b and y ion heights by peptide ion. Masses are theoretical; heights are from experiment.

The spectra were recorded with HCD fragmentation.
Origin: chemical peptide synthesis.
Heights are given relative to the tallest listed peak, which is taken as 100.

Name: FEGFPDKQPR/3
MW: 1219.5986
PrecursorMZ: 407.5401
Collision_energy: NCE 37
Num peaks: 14
175.119 25 y1
264.666 4 y4^2
272.172 42 y2
277.118 9 b2
322.180 7 y5^2
334.140 8 b3
370.706 59 y6^2
400.230 23 y3
444.240 4 y7^2
528.325 99 y4
643.352 76 y5
740.405 100 y6
887.473 2 y7
944.495 2 y8

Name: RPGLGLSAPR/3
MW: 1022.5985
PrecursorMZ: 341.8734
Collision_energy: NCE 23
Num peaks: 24
136.589 2 y2^2
172.108 1 y3^2
175.119 4 y1
212.637 1 b4^2
215.624 8 y4^2
241.148 7 b5^2
254.161 4 b2
272.166 36 y5^2
272.172 36 y2
297.690 7 b6^2
300.677 1 y6^2
311.183 14 b3
341.206 8 b7^2
343.209 20 y3
357.219 1 y7^2
376.724 1 b8^2
424.267 13 b4
430.241 100 y4
481.288 78 b5
543.325 4 y5
594.372 13 b6
600.346 5 y6
681.404 2 b7
752.441 1 b8

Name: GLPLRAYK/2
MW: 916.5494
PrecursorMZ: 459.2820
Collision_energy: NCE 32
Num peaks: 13
147.113 7 y1
171.113 7 b2
268.166 1 b3
310.176 3 y2
325.703 1 y5^2
374.229 100 y6^2
381.213 1 y3
430.771 1 y7^2
537.314 4 y4
608.388 1 b6
650.398 9 y5
747.451 57 y6
771.451 2 b7

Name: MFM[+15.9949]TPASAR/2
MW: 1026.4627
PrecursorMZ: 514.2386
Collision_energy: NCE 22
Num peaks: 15
175.119 4 y1
246.156 1 y2
279.116 41 b2
333.188 4 y3
375.184 28 y7^2
404.225 3 y4
426.152 29 b3
448.718 50 y8^2
501.278 91 y5
527.199 22 b4
602.326 73 y6
695.289 1 b6
749.361 100 y7
853.358 1 b8
896.429 21 y8

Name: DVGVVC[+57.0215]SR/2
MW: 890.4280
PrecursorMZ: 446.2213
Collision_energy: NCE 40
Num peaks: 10
175.119 16 y1
215.103 31 b2
261.129 1 y4^2
262.151 8 y2
272.124 21 b3
371.193 1 b4
422.182 20 y3
521.250 55 y4
620.318 9 y5
677.340 100 y6

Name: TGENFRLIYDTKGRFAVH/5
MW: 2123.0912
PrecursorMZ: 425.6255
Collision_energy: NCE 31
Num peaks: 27
156.077 100 y1
159.076 41 b2
255.145 2 y2
272.161 1 y7^3
305.843 20 y8^3
326.182 1 y3
343.690 15 y6^2
353.169 1 b6^2
398.540 3 y10^3
407.738 10 y7^2
409.711 1 b7^2
458.262 22 y8^2
473.251 1 y4
515.775 10 y9^2
525.963 2 y13^3
551.290 1 b14^3
574.986 6 y14^3
597.307 15 y10^2
605.299 2 b10^2
613.000 19 y15^3
653.849 2 y11^2
686.373 8 y6
710.391 1 y12^2
814.468 2 y7
818.416 2 b7
915.516 1 y8
1030.543 1 y9

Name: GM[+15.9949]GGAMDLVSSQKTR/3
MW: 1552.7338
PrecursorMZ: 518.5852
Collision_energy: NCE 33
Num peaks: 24
175.119 7 y1
205.064 19 b2
262.086 3 b3
276.167 8 y2
310.180 5 y5^2
319.107 2 b4
353.696 14 y6^2
403.230 10 y7^2
404.262 8 y3
459.772 15 y8^2
517.285 24 y9^2
532.320 8 y4
582.806 31 y10^2
618.324 9 y11^2
619.352 21 y5
636.212 1 b7
646.835 8 y12^2
675.346 55 y13^2
706.384 100 y6
749.296 2 b8
805.453 42 y7
918.537 15 y8
1033.564 22 y9
1164.604 3 y10

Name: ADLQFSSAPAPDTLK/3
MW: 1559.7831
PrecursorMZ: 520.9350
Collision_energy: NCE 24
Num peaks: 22
147.113 8 y1
187.071 11 b2
260.197 2 y2
287.166 29 y5^2
300.155 7 b3
361.245 2 y3
371.211 100 y7^2
406.729 9 y8^2
428.214 14 b4
493.761 2 y10^2
573.324 44 y5
575.282 16 b5
631.325 3 y12^2
644.361 9 y6
662.314 4 b6
741.414 60 y7
749.346 16 b7
812.451 2 y8
820.384 33 b8
899.483 3 y9
986.515 2 y10
1133.584 2 y11

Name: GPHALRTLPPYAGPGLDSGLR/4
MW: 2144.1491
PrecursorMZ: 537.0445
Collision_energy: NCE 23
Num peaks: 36
155.081 5 b2
175.119 3 y1
216.632 2 y4^2
274.145 2 y5^2
288.203 2 y2
292.140 1 b3
315.187 5 b9^3
330.687 5 y6^2
345.224 9 y3
347.538 3 b10^3
401.893 1 b11^3
407.725 100 y8^2
423.751 8 b8^2
425.572 9 b12^3
432.257 25 y4
436.235 39 y9^2
444.579 6 b13^3
471.754 5 y10^2
472.277 19 b9^2
476.930 2 b14^3
495.937 9 b15^3
520.804 16 b10^2
547.283 58 y5
602.335 45 b11^2
637.854 43 b12^2
650.338 2 y13^2
660.367 11 y6
666.365 95 b13^2
717.389 23 y7
743.402 38 b15^2
757.404 3 y15^2
799.944 2 b16^2
814.442 12 y8
846.494 11 b8
871.463 5 y9
942.500 2 y10

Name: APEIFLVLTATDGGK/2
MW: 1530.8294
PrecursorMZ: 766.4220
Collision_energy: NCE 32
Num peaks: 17
147.113 27 y1
169.097 30 b2
261.156 45 y3
298.140 77 b3
376.183 13 y4
411.224 35 b4
477.230 19 y5
548.267 28 y6
558.292 19 b5
649.315 44 y7
671.376 19 b6
762.399 80 y8
861.468 86 y9
974.552 68 y10
1121.620 100 y11
1234.704 23 y12
1363.747 23 y13